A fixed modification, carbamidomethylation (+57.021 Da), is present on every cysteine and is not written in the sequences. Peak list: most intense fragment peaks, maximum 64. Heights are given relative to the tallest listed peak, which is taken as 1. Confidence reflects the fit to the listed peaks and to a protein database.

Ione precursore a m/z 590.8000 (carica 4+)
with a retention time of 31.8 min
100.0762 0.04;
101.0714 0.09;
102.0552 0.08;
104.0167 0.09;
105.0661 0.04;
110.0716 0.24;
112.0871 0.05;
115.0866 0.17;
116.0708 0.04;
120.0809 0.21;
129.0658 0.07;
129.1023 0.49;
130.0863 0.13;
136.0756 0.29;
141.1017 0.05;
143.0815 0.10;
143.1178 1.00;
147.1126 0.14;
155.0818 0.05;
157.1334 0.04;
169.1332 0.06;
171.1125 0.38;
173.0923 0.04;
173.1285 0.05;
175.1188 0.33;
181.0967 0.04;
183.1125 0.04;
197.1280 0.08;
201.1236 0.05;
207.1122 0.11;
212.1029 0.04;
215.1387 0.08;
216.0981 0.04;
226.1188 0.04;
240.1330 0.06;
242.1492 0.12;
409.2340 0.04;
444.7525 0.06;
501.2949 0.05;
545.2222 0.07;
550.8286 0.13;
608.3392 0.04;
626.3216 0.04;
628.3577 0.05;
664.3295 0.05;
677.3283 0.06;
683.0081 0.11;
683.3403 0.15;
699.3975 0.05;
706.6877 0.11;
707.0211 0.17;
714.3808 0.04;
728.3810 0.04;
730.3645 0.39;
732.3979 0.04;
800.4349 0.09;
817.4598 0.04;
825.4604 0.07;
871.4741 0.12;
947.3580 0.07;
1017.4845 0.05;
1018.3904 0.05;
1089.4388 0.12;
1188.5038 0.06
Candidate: AVAAGN(+0.98)SCRQEDVIATANLSRR, 60%; AVAAGNSCRQ(+0.98)EDVIATANLSRR, 30%
Positional isomers that this scan does not fully resolve.
From protein: Talin-1 (TLN1, Q9Y490)
Interpreted peaks (best match):
100.0762 0.04 "unassigned";
101.0714 0.09 "imm Q";
102.0552 0.08 "imm E";
104.0167 0.09 "unassigned";
105.0661 0.04 "unassigned";
110.0716 0.24 "unassigned";
112.0871 0.05 "imm R-NH3";
115.0866 0.17 "unassigned";
116.0708 0.04 "unassigned";
120.0809 0.21 "unassigned";
129.0658 0.07 "unassigned";
129.1023 0.49 "unassigned";
130.0863 0.13 "unassigned";
136.0756 0.29 "unassigned";
141.1017 0.05 "unassigned";
143.0815 0.10 "unassigned";
143.1178 1.00 "a2";
147.1126 0.14 "unassigned";
155.0818 0.05 "unassigned";
157.1334 0.04 "unassigned";
169.1332 0.06 "unassigned";
171.1125 0.38 "b2";
173.0923 0.04 "unassigned";
173.1285 0.05 "unassigned";
175.1188 0.33 "y1";
181.0967 0.04 "unassigned";
183.1125 0.04 "unassigned";
197.1280 0.08 "unassigned";
201.1236 0.05 "unassigned";
207.1122 0.11 "unassigned";
212.1029 0.04 "unassigned";
215.1387 0.08 "unassigned";
216.0981 0.04 "unassigned";
226.1188 0.04 "unassigned";
240.1330 0.06 "unassigned";
242.1492 0.12 "b3";
409.2340 0.04 "y7++";
444.7525 0.06 "y8++";
501.2949 0.05 "y9++";
545.2222 0.07 "unassigned";
550.8286 0.13 "y10++";
608.3392 0.04 "y11++";
626.3216 0.04 "unassigned";
628.3577 0.05 "y5-NH3";
664.3295 0.05 "y17+++";
677.3283 0.06 "unassigned";
683.0081 0.11 "unassigned";
683.3403 0.15 "y18+++";
699.3975 0.05 "unassigned";
706.6877 0.11 "unassigned";
707.0211 0.17 "unassigned";
714.3808 0.04 "unassigned";
728.3810 0.04 "y13-NH3++";
730.3645 0.39 "unassigned";
732.3979 0.04 "unassigned";
800.4349 0.09 "y7-NH3";
817.4598 0.04 "y7";
825.4604 0.07 "unassigned";
871.4741 0.12 "y8-NH3";
947.3580 0.07 "unassigned";
1017.4845 0.05 "unassigned";
1018.3904 0.05 "unassigned";
1089.4388 0.12 "unassigned";
1188.5038 0.06 "unassigned"

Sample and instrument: The sample was prepared from Homo sapiens. Sample conditions: strain: HUVEC (primary human umbilical vein endothelial cells); material: endothelial cells; treatment: interleukin 1-beta; extract: cytoplasmic fraction; method: Q Exactive, data-dependent acquisition, label-free. Peptides were generated by digestion with trypsin. Fragmentation mode: HCD.